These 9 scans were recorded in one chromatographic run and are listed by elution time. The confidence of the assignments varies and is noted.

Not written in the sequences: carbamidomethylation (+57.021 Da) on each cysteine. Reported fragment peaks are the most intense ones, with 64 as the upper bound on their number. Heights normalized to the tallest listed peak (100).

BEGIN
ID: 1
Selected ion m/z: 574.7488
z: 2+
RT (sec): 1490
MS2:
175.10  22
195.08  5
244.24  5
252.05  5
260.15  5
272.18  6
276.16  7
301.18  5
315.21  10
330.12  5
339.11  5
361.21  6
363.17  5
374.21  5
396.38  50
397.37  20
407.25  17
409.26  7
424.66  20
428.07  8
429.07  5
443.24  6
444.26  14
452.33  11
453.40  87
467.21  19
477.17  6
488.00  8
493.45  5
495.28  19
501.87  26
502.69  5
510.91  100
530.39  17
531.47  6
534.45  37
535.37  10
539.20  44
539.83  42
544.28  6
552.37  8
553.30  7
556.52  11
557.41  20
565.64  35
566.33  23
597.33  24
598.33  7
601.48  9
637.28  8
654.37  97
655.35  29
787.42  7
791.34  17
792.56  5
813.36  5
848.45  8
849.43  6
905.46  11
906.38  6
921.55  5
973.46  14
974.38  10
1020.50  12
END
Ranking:
1. AGN[Deamidated]GGHGGMSFR, 98%
Precursor error: +0.1 ppm
Share of listed intensity explained: 66%
Cleavages seen: 9 of 11
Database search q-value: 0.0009
Observed mass: 1147.483 Da
Stretches of unproven order: G8-M9, S10-F11
Labelled peaks: {"175.10": "y1", "244.24": "b3", "301.18": "b4", "330.12": "a5", "396.38": "y7^2", "409.26": "y3", "424.66": "y8^2", "444.26": "y9-H2O^2", "453.40": "y9^2", "467.21": "a6", "477.17": "b6-H2O", "495.28": "b6", "501.87": "y10-H2O^2", "510.91": "y10^2", "530.39": "y11-H2O^2", "539.20": "y11^2", "552.37": "b7", "565.64": "parent-H2O^2", "597.33": "y5", "598.33": "y5 13C", "637.28": "y6-NH3", "654.37": "y6", "655.35": "y6 13C", "791.34": "y7", "848.45": "y8", "905.46": "y9", "906.38": "y9 13C", "1020.50": "y10"}

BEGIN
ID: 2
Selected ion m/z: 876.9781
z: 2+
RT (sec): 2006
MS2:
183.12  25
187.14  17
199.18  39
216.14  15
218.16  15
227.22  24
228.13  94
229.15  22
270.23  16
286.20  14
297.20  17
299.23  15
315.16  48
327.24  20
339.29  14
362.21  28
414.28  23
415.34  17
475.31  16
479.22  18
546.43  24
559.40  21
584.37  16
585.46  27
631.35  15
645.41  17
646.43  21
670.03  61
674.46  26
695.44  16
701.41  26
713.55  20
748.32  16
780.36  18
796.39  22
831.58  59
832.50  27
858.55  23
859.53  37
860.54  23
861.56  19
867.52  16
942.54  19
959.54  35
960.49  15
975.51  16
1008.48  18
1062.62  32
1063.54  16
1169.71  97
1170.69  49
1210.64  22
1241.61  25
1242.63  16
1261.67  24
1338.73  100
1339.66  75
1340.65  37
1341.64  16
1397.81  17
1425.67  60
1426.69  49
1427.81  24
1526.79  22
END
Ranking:
1. IIEGGNPLQGEVAISGAK, 99%
Precursor error: -0.1 ppm
Share of listed intensity explained: 31%
Cleavages seen: 10 of 17
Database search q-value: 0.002
Observed mass: 1751.942 Da
Stretches of unproven order: G4-N6, P7-L8, G10-E11, S15-G16, A17-K18
Labelled peaks: {"199.18": "a2", "218.16": "y2", "227.22": "b2", "362.21": "y4", "475.31": "y5", "546.43": "y6", "584.37": "b6", "585.46": "y12^2", "645.41": "y7", "831.58": "y9", "832.50": "y9 13C", "942.54": "y10-NH3", "959.54": "y10", "960.49": "y10 13C", "1169.71": "y12", "1170.69": "y12 13C", "1261.67": "b13-NH3", "1397.81": "y15", "1526.79": "y16"}

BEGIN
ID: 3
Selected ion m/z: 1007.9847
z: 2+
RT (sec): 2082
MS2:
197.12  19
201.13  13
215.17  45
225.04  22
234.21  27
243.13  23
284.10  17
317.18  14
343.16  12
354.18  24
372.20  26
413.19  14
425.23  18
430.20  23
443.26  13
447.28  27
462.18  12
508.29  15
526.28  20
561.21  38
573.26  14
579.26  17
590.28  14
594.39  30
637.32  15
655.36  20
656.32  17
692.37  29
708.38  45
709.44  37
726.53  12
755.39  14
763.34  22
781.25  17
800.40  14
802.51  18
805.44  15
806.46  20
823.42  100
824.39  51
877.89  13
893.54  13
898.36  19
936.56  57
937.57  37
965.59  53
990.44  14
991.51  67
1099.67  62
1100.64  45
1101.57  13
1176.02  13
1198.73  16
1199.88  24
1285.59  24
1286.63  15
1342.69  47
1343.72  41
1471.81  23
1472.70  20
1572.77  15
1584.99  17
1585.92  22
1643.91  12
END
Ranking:
1. EIEATEGSVYIN[Deamidated]NFNVSK, 60%
2. EIEATEGSVYINN[Deamidated]FNVSK, 35%
Same sequence; the site is what is uncertain.
Observed mass: 2013.955 Da
Labelled peaks, assuming the first: {"215.17": "a2", "234.21": "y2", "243.13": "b2", "354.18": "b3-H2O", "372.20": "b3", "425.23": "b4-H2O", "430.20": "y4-NH3", "443.26": "b4", "447.28": "y4", "526.28": "b5-H2O", "594.39": "y5", "655.36": "b6-H2O", "708.38": "y6", "800.40": "b8-NH3", "805.44": "y7-H2O", "806.46": "y7-NH3", "823.42": "y7", "824.39": "y7 13C", "898.36": "b9-H2O", "936.56": "y8", "937.57": "y8 13C", "1099.67": "y9", "1100.64": "y9 13C", "1198.73": "y10", "1285.59": "y11", "1286.63": "y11 13C", "1342.69": "y12", "1343.72": "y12 13C", "1471.81": "y13", "1472.70": "y13 13C", "1572.77": "y14", "1643.91": "y15"}

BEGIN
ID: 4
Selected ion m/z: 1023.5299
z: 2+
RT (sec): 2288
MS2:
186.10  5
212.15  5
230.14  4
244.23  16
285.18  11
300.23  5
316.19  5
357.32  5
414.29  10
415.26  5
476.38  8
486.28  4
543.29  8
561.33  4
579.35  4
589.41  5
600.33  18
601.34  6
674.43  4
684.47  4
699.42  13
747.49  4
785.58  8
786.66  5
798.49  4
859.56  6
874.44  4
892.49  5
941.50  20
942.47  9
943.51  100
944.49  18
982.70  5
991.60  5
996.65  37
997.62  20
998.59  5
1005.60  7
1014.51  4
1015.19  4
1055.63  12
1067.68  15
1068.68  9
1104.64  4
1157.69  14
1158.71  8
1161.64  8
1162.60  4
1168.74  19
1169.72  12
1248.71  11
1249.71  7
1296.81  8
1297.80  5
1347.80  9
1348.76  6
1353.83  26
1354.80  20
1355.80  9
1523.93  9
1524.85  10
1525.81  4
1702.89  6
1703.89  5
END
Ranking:
1. [Carbamyl]-AAVEEGVVSGGGTAYINAIPK, 90%
Precursor error: +1.1 ppm
Share of listed intensity explained: 27%
Cleavages seen: 12 of 20
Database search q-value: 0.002
Observed mass: 2045.045 Da
Stretches of unproven order: A1-A2, G11-T13, A14-A18, P20-K21
Labelled peaks: {"186.10": "b2", "244.23": "y2", "285.18": "b3", "357.32": "y3", "414.29": "b4", "543.29": "b5", "600.33": "b6", "601.34": "b6 13C", "674.43": "y14^2", "699.42": "b7", "798.49": "b8", "1014.51": "parent-H2O^2", "1104.64": "y11", "1157.69": "b13", "1158.71": "b13 13C", "1161.64": "y12", "1162.60": "y12 13C", "1248.71": "y13", "1249.71": "y13 13C", "1347.80": "y14", "1348.76": "y14 13C"}

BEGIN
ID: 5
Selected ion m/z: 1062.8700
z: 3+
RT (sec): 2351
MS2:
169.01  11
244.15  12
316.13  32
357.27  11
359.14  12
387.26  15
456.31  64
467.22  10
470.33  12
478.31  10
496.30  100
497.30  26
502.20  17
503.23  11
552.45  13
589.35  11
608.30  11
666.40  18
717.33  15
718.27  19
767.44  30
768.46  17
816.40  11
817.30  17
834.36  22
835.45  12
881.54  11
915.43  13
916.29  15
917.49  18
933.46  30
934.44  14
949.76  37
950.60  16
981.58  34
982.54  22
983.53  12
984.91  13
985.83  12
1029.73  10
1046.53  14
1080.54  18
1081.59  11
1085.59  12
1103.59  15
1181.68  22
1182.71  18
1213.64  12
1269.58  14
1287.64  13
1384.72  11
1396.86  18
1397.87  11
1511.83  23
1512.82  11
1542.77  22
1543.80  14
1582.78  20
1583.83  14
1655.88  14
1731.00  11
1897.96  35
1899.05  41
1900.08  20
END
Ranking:
1. QGM[Oxidation]ASDEVVIGLAPAFADSQTVTITGIPHDK selected as M+2, 98%
Share of listed intensity explained: 73%
Cleavages seen: 16 of 30
Observed mass: 3185.588 Da (M+2 peak)
Stretches of unproven order: Q1-V8, A15-F16, S19-Q20, T23-I24, G26-I27, P28-K31
Labelled peaks: {"169.01": "b2-NH3", "244.15": "y2-H2O", "316.13": "b3-NH3", "387.26": "b4-NH3", "467.22": "b9^2", "478.31": "y4-H2O", "496.30": "y4", "497.30": "y4 13C", "552.45": "b11^2", "666.40": "y6", "717.33": "b7-H2O", "718.27": "b7-NH3", "767.44": "y7", "768.46": "y7 13C", "816.40": "b8-H2O", "817.30": "b8-NH3", "834.36": "b8", "835.45": "b8 13C", "915.43": "b9-H2O", "933.46": "b9", "934.44": "b9 13C", "949.76": "y18^2", "981.58": "y9", "982.54": "y9 13C", "984.91": "y19^2", "1046.53": "b10", "1080.54": "y10", "1081.59": "y10 13C", "1085.59": "b11-H2O", "1103.59": "b11", "1181.68": "y11", "1182.71": "y11 13C", "1269.58": "b13-H2O", "1287.64": "b13", "1384.72": "b14", "1396.86": "y13", "1397.87": "y13 13C", "1511.83": "y14", "1512.82": "y14 13C", "1582.78": "y15", "1583.83": "y15 13C", "1655.88": "b17-H2O", "1897.96": "y18", "1899.05": "y18 13C"}

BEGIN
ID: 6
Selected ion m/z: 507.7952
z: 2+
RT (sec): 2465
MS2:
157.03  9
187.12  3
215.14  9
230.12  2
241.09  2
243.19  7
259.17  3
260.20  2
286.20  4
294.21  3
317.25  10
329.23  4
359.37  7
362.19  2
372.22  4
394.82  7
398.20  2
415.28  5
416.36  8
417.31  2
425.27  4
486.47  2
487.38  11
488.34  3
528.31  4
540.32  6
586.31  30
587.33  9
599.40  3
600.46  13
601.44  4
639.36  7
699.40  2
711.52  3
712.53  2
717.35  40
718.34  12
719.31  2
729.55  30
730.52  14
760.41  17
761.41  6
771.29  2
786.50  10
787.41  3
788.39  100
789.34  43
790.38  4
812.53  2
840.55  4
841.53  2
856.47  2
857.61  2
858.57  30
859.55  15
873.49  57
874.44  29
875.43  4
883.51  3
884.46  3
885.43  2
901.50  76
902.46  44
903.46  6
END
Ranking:
1. [Carbamyl]-LEELAVGIK, 40%
Observed mass: 1013.576 Da
Labelled peaks: {"157.03": "b1", "243.19": "y2-NH3", "286.20": "b2", "317.25": "y3", "415.28": "b3", "416.36": "y4", "417.31": "y4 13C", "487.38": "y5", "488.34": "y5 13C", "528.31": "b4", "599.40": "b5", "600.46": "y6", "601.44": "y6 13C", "711.52": "y7-H2O", "729.55": "y7", "730.52": "y7 13C", "858.57": "y8", "859.55": "y8 13C"}

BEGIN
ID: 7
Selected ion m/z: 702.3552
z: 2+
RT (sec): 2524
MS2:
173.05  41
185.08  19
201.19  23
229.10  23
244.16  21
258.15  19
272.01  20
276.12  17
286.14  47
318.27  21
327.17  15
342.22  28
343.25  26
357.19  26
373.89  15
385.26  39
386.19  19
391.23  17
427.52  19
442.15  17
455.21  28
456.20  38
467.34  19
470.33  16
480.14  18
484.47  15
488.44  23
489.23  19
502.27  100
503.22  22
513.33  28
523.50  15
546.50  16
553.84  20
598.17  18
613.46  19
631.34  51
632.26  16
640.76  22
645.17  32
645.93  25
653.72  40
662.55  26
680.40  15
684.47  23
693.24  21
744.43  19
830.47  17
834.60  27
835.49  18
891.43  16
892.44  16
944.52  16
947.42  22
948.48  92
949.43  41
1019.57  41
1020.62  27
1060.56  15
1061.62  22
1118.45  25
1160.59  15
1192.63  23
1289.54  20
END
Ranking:
1. [Carbamyl]-EIVAGFLEPEEK, 90%
Precursor error: -1.5 ppm
Share of listed intensity explained: 44%
Cleavages seen: 9 of 11
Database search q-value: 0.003
Observed mass: 1402.696 Da
Stretches of unproven order: P9-E10, E11-K12
Labelled peaks: {"173.05": "b1", "258.15": "a2 or y2-H2O", "276.12": "y2", "286.14": "b2", "357.19": "a3", "385.26": "b3", "456.20": "b4", "502.27": "y4", "503.22": "y4 13C", "513.33": "b5", "631.34": "y5", "632.26": "y5 13C", "693.24": "parent-H2O^2", "744.43": "y6", "891.43": "y7", "948.48": "y8", "949.43": "y8 13C", "1019.57": "y9", "1020.62": "y9 13C", "1118.45": "y10"}

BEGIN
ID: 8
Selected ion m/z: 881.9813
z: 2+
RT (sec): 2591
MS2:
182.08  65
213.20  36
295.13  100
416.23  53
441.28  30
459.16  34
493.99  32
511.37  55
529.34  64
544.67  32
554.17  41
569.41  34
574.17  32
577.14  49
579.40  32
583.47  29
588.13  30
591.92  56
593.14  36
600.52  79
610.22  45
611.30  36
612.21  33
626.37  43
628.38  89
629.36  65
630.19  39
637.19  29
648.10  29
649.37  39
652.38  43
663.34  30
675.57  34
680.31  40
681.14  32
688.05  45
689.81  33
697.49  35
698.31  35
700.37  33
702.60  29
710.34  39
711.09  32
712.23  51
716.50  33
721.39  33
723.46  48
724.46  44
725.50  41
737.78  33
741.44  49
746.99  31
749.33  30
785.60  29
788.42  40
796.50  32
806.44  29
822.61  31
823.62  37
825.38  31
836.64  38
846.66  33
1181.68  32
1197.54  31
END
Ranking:
1. TEGQIVLGSVNTLGVLY, 90%
Precursor error: -1.8 ppm
Share of listed intensity explained: 19%
Cleavages seen: 6 of 16
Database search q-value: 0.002
Observed mass: 1761.948 Da
Stretches of unproven order: T1-Q4, G8-V15
Labelled peaks: {"182.08": "y1", "295.13": "y2", "416.23": "b4", "529.34": "b5", "628.38": "b6", "723.46": "b7-H2O", "741.44": "b7", "1181.68": "b12-H2O"}

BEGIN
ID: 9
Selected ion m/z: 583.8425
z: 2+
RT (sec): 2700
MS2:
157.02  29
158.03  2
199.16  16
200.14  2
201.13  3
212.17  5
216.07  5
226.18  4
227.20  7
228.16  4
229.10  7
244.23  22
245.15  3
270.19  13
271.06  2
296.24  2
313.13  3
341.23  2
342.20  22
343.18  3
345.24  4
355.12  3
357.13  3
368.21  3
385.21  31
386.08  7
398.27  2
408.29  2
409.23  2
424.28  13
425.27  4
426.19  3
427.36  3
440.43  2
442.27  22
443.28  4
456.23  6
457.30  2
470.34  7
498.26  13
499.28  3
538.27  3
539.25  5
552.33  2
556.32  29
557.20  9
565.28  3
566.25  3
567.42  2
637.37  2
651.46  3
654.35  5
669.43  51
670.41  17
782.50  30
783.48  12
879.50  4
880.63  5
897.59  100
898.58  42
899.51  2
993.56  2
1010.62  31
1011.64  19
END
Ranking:
1. [Carbamyl]-LIDILNPTPK, 85%
Precursor error: -0.2 ppm
Share of listed intensity explained: 79%
Cleavages seen: 8 of 9
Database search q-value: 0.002
Observed mass: 1165.670 Da
Stretches of unproven order: P9-K10
Labelled peaks: {"157.02": "b1", "226.18": "y2-H2O", "227.20": "y2-NH3", "244.23": "y2", "270.19": "b2", "345.24": "y3", "357.13": "a3", "385.21": "b3", "386.08": "b3 13C", "424.28": "y4-H2O", "442.27": "y4", "443.28": "y4 13C", "470.34": "a4", "498.26": "b4", "499.28": "b4 13C", "538.27": "y5-H2O", "539.25": "y5-NH3", "556.32": "y5", "557.20": "y5 13C", "651.46": "y6-H2O", "669.43": "y6", "670.41": "y6 13C", "782.50": "y7", "783.48": "y7 13C", "879.50": "y8-H2O", "897.59": "y8", "898.58": "y8 13C", "993.56": "y9-NH3", "1010.62": "y9", "1011.64": "y9 13C"}

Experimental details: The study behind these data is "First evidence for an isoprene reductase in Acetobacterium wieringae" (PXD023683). Sample conditions: organism: enrichment culture (Acetobacterium wieringae and Comamonas sp.); material: cells; medium: H2/bicarbonate minimal medium; treatment: isoprene; time: 10 days. Proteins were digested with trypsin. The measurements used Orbitrap Fusion Lumos as the mass spectrometer and HCD for fragmentation. Low-resolution MS/MS; allow 0.5 m/z on fragment masses.